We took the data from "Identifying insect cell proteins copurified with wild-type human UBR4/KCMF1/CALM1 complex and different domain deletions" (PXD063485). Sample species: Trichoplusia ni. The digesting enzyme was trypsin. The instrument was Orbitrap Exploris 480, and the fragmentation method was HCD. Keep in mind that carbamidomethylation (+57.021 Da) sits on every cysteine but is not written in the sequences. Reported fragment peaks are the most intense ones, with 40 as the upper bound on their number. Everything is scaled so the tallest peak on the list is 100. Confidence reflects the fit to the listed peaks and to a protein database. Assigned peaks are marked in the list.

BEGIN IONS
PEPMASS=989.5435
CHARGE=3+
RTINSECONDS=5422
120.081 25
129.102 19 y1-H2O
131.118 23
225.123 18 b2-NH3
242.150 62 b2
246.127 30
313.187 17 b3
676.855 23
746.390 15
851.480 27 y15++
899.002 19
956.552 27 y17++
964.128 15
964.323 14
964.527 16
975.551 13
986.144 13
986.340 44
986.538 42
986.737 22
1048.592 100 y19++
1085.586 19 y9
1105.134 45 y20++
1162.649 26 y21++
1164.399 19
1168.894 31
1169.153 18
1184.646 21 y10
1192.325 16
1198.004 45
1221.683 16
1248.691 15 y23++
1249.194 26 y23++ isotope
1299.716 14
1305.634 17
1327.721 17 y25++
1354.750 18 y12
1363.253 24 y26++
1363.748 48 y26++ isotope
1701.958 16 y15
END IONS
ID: LQAGTTADLPSPLPLHAVVWAPRADNKK
Certainty: 90%
Other contenders: -
Elemental formula: C134H216N38O38
Monoisotopic mass: 2965.6138 Da
Precursor error: -1.7 ppm
Backbone bonds with an ion: 11 of 27
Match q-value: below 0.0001
Protein match: Protein purity of essence (LOC113494523, A0A7E5VK81)
Protein positions: 1016-1043
Species: Trichoplusia ni